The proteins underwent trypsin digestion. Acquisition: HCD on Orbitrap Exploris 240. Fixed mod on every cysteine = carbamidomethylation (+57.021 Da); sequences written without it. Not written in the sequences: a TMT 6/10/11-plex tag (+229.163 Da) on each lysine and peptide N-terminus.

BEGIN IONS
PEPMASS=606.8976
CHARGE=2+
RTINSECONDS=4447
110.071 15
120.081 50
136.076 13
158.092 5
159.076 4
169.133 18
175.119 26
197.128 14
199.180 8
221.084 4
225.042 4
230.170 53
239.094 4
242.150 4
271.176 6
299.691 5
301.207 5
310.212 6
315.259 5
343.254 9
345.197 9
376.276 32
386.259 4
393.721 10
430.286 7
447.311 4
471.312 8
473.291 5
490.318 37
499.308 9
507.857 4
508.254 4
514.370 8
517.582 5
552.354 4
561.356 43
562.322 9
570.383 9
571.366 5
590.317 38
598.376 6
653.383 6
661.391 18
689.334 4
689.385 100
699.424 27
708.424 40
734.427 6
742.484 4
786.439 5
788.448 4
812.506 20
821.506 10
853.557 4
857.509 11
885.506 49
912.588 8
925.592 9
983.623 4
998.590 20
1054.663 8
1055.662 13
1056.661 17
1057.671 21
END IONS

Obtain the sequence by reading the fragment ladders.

The neutral mass calculated from the precursor m/z 606.8976 and charge 2+ is 1211.781 Da.

y ladder (C-terminus first), start = water + proton (19.018):
y1 175.119: +156.101 = R
y? 514.370: +339.251 = a gap that this step does not resolve
y? 742.484: +228.114 = a gap that may be D + L/I, or E + V (this step gives no order)
y? 912.588: +170.104 = a gap that may be A + V, or G + L/I (this step gives no order)
What is left from the last y ion to MH+: 300.20 = A with the terminal +229.16

Stepping through the b ions from the N-terminus, beginning from a proton (1.007):
b1 301.207: +300.200 = A with the terminal +229.16
b3 471.312: +170.105 = a gap that may be A + V, or G + L/I (this step gives no order)
b4 570.383: +99.071 = V
b5 699.424: +129.041 = E
b6 812.506: +113.082 = L/I
b7 925.592: +113.086 = L/I
Between the last b ion and the whole peptide (MH+ - H2O): 269.19 = a gap that may be L/I + R (this step gives no order)

b 925.592 plus y 175.119 differs from the neutral mass plus two protons by 113.08 = L/I

Result: A[170.105 Da]VELLLR, incomplete where a mass is shown. I and L are not distinguished.

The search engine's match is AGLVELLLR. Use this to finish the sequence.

The gap of 170.105 is GL, calculated 170.106.
Calculated mass 1211.780 Da; observed 1211.781 Da.

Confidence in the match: high
Peaks accounted for: y1 at 175.119, y4 at 514.370, y6 at 742.484, y8 at 912.588, b1 at 301.207, b3 at 471.312, b4 at 570.383, b5 at 699.424, b6 at 812.506, b7 at 925.592, y1-NH3 at 158.092, y2-NH3 at 271.176, tag ion at 230.170